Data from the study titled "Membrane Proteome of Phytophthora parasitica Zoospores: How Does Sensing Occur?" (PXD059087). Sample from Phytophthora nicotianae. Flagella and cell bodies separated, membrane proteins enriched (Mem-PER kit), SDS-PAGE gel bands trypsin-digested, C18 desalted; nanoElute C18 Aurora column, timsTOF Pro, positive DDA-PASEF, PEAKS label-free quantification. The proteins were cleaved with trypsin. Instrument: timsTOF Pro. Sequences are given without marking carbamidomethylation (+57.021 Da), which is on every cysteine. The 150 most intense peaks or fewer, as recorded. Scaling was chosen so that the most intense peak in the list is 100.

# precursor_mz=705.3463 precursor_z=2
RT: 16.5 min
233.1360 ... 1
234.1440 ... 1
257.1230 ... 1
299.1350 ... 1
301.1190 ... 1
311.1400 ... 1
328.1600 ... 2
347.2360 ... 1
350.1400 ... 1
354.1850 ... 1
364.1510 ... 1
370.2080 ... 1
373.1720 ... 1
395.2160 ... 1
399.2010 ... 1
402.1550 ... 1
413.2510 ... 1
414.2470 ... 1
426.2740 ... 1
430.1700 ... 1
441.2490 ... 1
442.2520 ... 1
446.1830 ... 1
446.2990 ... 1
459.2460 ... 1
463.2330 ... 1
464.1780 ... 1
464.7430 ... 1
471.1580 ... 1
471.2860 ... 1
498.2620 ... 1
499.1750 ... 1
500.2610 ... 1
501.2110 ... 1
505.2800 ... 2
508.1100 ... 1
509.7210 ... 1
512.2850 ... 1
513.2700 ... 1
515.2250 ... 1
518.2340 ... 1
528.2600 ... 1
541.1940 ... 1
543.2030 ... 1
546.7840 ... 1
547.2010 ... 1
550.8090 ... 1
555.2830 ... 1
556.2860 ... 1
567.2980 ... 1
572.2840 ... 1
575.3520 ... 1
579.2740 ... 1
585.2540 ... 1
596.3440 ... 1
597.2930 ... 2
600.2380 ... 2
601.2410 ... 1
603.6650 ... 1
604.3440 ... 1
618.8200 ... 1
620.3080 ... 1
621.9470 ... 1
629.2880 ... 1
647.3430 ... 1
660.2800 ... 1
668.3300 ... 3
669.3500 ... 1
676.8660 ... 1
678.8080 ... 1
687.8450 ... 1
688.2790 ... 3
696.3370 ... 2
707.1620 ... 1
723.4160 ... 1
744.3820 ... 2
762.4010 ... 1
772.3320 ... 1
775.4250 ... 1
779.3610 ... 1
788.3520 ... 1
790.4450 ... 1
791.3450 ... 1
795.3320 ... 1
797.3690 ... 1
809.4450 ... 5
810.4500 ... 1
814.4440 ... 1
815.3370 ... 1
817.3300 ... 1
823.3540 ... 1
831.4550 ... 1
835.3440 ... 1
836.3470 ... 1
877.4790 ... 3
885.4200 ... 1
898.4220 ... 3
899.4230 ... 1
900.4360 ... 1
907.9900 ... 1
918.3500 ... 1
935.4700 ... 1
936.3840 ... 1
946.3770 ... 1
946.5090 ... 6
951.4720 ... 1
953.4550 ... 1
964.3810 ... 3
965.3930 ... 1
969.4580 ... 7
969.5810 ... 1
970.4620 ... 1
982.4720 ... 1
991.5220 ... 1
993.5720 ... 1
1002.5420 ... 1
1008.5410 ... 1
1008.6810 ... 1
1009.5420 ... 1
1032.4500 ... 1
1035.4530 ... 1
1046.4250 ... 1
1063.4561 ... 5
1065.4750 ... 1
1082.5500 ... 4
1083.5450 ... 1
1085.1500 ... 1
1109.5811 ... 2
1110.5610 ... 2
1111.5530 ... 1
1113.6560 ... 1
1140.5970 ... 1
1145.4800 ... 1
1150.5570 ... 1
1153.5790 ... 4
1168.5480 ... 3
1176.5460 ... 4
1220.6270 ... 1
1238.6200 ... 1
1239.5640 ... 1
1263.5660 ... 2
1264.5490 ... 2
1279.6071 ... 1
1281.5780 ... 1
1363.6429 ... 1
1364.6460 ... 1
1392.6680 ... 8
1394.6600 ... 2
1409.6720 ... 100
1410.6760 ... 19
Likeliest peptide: GNEYHSFEVISK
Chance of being right: 99%
Monoisotopic mass: 1408.6623 Da
Mass error: +11.2 ppm
Matched intensity: 18%
Cleavages seen: 10 of 11
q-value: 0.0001
Order taken from the database: G1-N2
Explained peaks: 234.1440 y2, 301.1190 b3, 347.2360 y3, 446.2990 y4, 464.1780 b4, 464.7430 y8-H2O(2+), 546.7840 y9-NH3(2+), 555.2830 y9(2+), 575.3520 y5, 660.2800 a6, 668.3300 y11-NH3(2+), 688.2790 b6, 696.3370 parent-H2O(2+), 809.4450 y7, 810.4500 y7 13C, 817.3300 b7-H2O, 835.3440 b7, 836.3470 b7 13C, 946.3770 b8-H2O, 946.5090 y8, 964.3810 b8, 965.3930 b8 13C, 1046.4250 b9-NH3, 1063.4561 b9, 1109.5811 y9, 1176.5460 b10, 1220.6270 y10-H2O, 1238.6200 y10, 1263.5660 b11